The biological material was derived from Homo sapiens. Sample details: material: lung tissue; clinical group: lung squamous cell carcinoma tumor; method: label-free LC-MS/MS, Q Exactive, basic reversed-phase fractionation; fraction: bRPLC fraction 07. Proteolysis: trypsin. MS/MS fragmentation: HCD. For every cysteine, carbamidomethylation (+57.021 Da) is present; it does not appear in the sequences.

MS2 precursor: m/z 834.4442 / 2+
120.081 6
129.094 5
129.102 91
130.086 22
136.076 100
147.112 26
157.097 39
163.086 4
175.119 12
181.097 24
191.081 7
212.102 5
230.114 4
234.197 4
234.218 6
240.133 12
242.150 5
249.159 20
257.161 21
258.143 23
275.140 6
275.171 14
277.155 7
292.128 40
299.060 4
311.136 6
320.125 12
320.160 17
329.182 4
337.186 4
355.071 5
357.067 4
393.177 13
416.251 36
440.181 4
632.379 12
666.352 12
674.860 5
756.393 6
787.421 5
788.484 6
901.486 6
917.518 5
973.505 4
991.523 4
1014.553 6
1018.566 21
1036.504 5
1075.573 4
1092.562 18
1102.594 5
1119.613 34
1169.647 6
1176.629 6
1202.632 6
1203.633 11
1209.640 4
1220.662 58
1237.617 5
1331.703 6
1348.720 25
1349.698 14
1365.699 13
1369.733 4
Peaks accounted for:
| m/z | ion |
|---|---|
| 120.08 | imm(F) |
| 129.10 | a1 |
| 130.09 | y1-NH3 |
| 136.08 | imm(Y) |
| 147.11 | y1 |
| 157.10 | b1 |
| 212.10 | internal QT-H2O |
| 230.11 | internal QT |
| 242.15 | internal IQ |
| 257.16 | y2-H2O |
| 258.14 | y2-NH3 |
| 275.17 | y2 |
| 292.13 | internal YQ |
| 320.16 | b2 |
| 393.18 | internal YQT |
| 632.38 | y5 |
| 666.35 | y11-NH3(2+) |
| 674.86 | y11(2+) |
| 756.39 | y12(2+) |
| 917.52 | y7 |
| 1018.57 | y8 |
| 1036.50 | b8 |
| 1102.59 | y9-NH3 |
| 1119.61 | y9 |
| 1203.63 | y10-NH3 |
| 1220.66 | y10 |
| 1331.70 | y11-NH3 |
| 1348.72 | y11 |
Match: [+43.0058]-IYQTTTERPFIQK
Estimated confidence: very high
Elemental formula: C75H118N20O23 | Theoretical neutral mass: 1666.8679 Da | Precursor mass error: +3.6 ppm | Protein match: Autophagy protein 5 (ATG5, Q9H1Y0) | Residues: 189-201 | Neutral mass: 1666.874 Da